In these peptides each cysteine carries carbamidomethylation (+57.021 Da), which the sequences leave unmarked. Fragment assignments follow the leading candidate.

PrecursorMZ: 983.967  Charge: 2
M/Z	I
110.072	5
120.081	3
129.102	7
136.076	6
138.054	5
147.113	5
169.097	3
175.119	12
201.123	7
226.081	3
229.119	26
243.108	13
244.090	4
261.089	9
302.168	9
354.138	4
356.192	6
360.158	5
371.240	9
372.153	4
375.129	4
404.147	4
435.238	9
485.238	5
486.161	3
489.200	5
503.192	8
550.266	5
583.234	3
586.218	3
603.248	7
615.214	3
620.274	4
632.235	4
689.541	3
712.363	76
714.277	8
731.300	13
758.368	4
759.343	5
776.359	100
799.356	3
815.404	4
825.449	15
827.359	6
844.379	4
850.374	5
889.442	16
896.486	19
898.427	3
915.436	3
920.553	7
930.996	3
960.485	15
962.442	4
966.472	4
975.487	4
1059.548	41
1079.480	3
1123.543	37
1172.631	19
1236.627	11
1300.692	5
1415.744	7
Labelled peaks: 175.119 -> y1, 435.238 -> y3, 550.266 -> y4, 776.359 -> y6, 889.442 -> y7, 960.485 -> y8, 1123.543 -> y9, 1236.627 -> y10, 229.119 -> b2, 360.158 -> b3, 489.200 -> b4, 603.248 -> b5, 731.300 -> b6, 844.379 -> b7, 371.240 -> y3-CH4SO, 712.363 -> y6-CH4SO, 825.449 -> y7-CH4SO, 896.486 -> y8-CH4SO, 1059.548 -> y9-CH4SO, 1172.631 -> y10-CH4SO, 1300.692 -> y11-CH4SO, 586.218 -> b5-NH3, 714.277 -> b6-NH3, 827.359 -> b7-NH3, 201.123 -> a2, 226.081 -> int EN-H2O, 243.108 -> int NQ, 244.090 -> int EN, 261.089 -> int EM, 354.138 -> int ENQ-H2O, 356.192 -> int NQI, 372.153 -> int ENQ, 485.238 -> int ENQI, 503.192 -> int MENQ, 136.076 -> Imm-Y
First choice: VEMENQIYAIPEDIM(ox)R (confidence 0.99)
Modifications: oxidation on M15
Share of listed intensity explained: 81%
Backbone bonds with an ion: 12 of 15
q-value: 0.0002
From protein: Hexokinase-2 (Hk2, O08528)
Protein positions: 105-120
Species: Mus musculus

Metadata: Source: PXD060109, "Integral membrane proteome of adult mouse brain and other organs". Sample organism: Mus musculus. Sample details: genotype: wild type; material: heart; extract: integral membrane fraction (carbonate-extracted); time: adult. Protein cleavage by trypsin.